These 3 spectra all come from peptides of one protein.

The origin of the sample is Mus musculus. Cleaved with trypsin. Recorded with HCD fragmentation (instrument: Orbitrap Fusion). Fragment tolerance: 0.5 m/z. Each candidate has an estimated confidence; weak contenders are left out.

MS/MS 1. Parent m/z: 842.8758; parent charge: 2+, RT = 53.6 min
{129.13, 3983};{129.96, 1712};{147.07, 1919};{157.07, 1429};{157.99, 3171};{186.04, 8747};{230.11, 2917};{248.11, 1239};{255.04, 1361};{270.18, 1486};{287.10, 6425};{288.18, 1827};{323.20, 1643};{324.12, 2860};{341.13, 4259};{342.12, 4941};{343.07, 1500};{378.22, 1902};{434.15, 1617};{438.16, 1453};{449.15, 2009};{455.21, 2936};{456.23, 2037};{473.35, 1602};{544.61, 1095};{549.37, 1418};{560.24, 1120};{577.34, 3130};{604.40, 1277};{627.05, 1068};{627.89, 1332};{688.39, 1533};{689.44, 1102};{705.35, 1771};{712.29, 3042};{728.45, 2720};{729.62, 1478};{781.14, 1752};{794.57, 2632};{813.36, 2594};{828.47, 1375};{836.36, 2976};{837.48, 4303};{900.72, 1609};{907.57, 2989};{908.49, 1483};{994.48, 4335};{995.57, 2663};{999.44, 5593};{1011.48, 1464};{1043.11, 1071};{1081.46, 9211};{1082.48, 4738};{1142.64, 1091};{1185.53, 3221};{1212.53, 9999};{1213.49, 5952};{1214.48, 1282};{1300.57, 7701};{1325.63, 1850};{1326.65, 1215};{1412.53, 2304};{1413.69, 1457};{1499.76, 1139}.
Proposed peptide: NASSIMSSAMQQACQK (prob. 99%)
Annotation: y11 (1212.53); y10 (1081.46); b2 (186.04); y11 isotope (1213.49); b4-H2O (342.12); y10 isotope (1082.48); y9 (994.48); y1-H2O (129.13); a2 (157.99); y5 (577.34); y7 (836.36); b5-H2O (455.21); y9 isotope (995.57); y13 (1412.53); y4 (449.15); y1 (147.07); y3 (378.22); y12 (1325.63); y6 (705.35); b5 (473.35); y6-NH3 (688.39); y13 isotope (1413.69); b3-H2O (255.04); b6 (604.40); y12 isotope (1326.65); y14 (1499.76); y5-NH3 (560.24)

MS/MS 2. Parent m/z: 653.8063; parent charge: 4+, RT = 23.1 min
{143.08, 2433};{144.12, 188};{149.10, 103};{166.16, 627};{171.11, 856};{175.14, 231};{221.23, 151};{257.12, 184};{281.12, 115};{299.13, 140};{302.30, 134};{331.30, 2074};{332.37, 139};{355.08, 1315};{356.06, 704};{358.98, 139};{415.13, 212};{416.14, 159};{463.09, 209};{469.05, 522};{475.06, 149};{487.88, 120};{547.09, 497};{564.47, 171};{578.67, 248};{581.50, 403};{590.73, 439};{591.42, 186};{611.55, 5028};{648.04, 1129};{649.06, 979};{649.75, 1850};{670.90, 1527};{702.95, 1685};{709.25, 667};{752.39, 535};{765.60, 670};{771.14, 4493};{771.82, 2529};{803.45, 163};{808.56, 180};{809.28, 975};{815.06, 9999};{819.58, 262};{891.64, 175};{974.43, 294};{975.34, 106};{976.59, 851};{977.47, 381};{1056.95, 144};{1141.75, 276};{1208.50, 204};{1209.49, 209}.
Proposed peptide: GIMGEDTRNPHHTLNYDSNERR (prob. 99%)
Annotation: y20³⁺ (815.06); y19³⁺ or y12²⁺ (771.14); a2 (143.08); y2 (331.30); parent-H2O⁴⁺ (649.75); y11²⁺ (702.95); y16³⁺ (670.90); b2 (171.11); b17²⁺ (976.59); y17³⁺ (709.25); y2²⁺ (166.16); y11³⁺ (469.05); y13³⁺ (547.09); b9 (974.43); b20²⁺ (1141.75); y1 (175.14); b11 (1208.50); b9 isotope (975.34)

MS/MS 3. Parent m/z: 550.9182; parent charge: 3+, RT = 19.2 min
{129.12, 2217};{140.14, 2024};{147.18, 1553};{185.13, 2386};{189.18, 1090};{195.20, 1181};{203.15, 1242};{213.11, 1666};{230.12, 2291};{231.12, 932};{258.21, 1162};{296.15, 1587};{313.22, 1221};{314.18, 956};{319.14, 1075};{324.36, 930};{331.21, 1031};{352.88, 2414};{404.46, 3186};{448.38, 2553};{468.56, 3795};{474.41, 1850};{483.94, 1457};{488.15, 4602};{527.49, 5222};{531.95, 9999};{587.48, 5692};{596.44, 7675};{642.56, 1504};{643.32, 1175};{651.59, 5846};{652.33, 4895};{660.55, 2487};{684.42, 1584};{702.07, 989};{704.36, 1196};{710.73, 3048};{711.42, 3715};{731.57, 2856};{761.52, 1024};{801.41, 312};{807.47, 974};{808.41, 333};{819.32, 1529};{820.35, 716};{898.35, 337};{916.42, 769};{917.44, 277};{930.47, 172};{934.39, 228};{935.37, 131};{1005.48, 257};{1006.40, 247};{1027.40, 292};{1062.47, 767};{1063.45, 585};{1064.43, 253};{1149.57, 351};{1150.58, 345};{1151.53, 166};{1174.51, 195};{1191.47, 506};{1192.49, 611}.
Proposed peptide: ETTQEGWDYHKEK (prob. 99%)
Annotation: y8²⁺ (531.95); y9²⁺ (596.44); y10-H2O²⁺ (651.59); y9-H2O²⁺ (587.48); y3 (404.46); y11²⁺ (710.73); y10²⁺ (660.55); y5²⁺ (352.88); y1-H2O (129.12); b8²⁺ or y11³⁺ (474.41); b2-H2O (213.11); y1 (147.18); y6 (819.32); a2 (203.15); y5 (704.36); y2-H2O (258.21); y12²⁺ (761.52); y11-H2O²⁺ (702.07); y8 (1062.47); y6 isotope (820.35); y8 isotope (1063.45); y9 (1191.47); y6-H2O (801.41); y7 (1005.48)

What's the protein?
A-kinase anchor protein SPHKAP (Sphkap, Q6NSW3).